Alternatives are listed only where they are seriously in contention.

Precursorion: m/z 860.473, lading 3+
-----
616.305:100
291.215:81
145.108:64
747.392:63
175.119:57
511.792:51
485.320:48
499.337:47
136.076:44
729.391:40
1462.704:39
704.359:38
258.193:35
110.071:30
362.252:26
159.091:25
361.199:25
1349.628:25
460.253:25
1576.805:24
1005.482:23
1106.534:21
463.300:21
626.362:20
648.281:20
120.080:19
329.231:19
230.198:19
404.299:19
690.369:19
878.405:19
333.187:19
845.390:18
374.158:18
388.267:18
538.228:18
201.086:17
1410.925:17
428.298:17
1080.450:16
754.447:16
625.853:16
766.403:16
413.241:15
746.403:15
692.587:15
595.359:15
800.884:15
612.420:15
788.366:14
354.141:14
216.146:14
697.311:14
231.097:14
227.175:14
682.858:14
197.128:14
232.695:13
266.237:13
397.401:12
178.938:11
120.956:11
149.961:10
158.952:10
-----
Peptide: [iTRAQ4plex]-ALVAIGTHDLDTLSGPFTYTAK[iTRAQ4plex]
Assignment confidence: 99%
Calculated monoisotopic mass: 2578.3886 Da
Matched intensity: 31%
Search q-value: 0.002
Organism: Mus musculus
Neutral mass: 2578.397 Da
Fragment assignments: y1 (291.215) | y2 (362.252) | y3 (463.300) | y4 (626.362) | b1 (216.146) | b2 (329.231) | b3 (428.298) | b4 (499.337) | b5 (612.420) | b9(2+) (511.792) | b11(2+) (625.853) | internal-THD (354.141) | imm H (110.071) | imm F (120.080) | imm Y (136.076) | tag ion (145.108)

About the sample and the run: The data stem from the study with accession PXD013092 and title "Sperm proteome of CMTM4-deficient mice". The biological source of the sample is Mus musculus. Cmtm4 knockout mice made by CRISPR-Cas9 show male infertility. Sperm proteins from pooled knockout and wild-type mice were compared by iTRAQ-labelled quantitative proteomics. Conditions of this sample: material: sperm; itraq mix: Cmtm4 knockout and wild type. Proteolysis: trypsin. Instrument used: Q Exactive.